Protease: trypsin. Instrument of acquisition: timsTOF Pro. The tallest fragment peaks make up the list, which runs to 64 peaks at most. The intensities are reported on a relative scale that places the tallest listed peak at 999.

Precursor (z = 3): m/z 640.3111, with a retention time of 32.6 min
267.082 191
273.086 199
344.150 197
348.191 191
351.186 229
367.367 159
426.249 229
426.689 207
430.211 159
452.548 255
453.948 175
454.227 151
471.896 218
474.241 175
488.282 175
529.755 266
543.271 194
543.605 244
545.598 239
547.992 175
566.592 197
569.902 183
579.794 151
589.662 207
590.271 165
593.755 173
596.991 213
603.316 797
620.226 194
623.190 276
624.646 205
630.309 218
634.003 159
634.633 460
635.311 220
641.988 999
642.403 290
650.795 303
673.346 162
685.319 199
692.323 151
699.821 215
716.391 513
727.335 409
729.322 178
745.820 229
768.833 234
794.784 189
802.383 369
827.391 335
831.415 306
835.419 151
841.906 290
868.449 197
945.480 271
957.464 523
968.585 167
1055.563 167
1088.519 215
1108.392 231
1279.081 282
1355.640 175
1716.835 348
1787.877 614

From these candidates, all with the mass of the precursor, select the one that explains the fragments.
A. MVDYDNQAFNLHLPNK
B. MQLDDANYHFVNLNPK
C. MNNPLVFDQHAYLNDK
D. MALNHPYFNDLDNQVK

MALNHPYFNDLDNQVK (D). b and y ions matched: 1 for A, 1 for B, 1 for C and 11 for D.

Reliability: 99%
Annotation: 430.211 (b4), 488.282 (y4), 593.755 (b10-NH3++), 603.316 (y5), 634.633 (precursor-NH3+++), 716.391 (y6), 802.383 (y13++), 827.391 (b7), 831.415 (y7), 945.480 (y8), 1088.519 (b9), 1716.835 (y14), 1787.877 (y15)